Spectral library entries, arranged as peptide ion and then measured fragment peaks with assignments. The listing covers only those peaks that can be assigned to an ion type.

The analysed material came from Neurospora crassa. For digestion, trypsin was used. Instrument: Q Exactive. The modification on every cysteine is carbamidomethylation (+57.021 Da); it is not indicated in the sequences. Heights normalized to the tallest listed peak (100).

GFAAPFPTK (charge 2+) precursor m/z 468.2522
115.087 6 internal AA-CO
120.081 85 Imm-F
129.103 23 y1-H2O
130.087 9 y1-NH3
141.102 4 internal AP-CO
143.081 2 internal AA
147.113 20 y1
169.097 2 internal AP
171.113 5 internal PT-CO
177.103 100 a2
181.098 1 internal PT-H2O
199.108 11 internal PT
205.098 59 b2
217.135 11 internal PF-CO
219.114 2 internal FA
230.150 4 y2-H2O
240.135 8 internal AAP
245.129 10 internal PF
248.161 12 y2
276.135 26 b3
295.171 5 y5++
327.205 8 y3-H2O
345.214 85 y3
459.245 2 precursor-H2O++
474.271 1 y4-H2O
492.284 12 y4
571.326 2 y5-H2O
589.335 19 y5
660.371 7 y6
731.417 10 y7
Posterior probability: 99%